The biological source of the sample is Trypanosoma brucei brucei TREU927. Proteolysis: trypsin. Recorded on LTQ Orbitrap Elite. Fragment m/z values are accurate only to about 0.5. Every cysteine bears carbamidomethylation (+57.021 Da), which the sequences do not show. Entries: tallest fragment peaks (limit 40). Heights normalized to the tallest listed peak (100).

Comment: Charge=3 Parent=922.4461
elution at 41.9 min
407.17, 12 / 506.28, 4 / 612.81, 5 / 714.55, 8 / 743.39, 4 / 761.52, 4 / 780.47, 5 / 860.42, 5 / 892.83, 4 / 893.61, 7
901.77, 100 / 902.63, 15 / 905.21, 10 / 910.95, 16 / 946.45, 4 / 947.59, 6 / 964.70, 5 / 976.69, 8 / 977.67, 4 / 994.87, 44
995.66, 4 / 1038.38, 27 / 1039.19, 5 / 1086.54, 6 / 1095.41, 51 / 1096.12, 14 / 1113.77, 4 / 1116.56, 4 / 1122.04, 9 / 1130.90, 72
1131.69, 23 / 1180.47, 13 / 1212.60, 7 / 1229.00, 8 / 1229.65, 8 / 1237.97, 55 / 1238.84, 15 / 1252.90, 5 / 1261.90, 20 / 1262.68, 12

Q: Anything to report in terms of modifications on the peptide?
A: No modification to report.

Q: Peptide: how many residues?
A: Length: 23 residues.

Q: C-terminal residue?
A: That is lysine (K).

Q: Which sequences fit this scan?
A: YQDVANSWPNYWQHPSVNHVVPK
Probability: 99%

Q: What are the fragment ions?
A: 976.69 y9 | 1113.77 y10 | 714.55 y12 2+ | 901.77 y15 2+ | 994.87 y16 2+ | 1038.38 y17 2+ | 1095.41 y18 2+ | 1130.90 y19 2+ | 1180.47 y20 2+ | 1237.97 y21 2+ | 407.17 b3 | 506.28 b4 | 1261.90 b21 2+ | 946.45 b8-H2O | 1122.04 y19-NH3 2+ or y19-H2O 2+ | 1229.00 y21-H2O 2+ or y21-NH3 2+ | 977.67 y9 isotope

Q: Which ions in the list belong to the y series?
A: y9, y10, y12, y15, y16, y17, y18, y19, y20 and y21.

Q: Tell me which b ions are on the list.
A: b3, b4 and b21.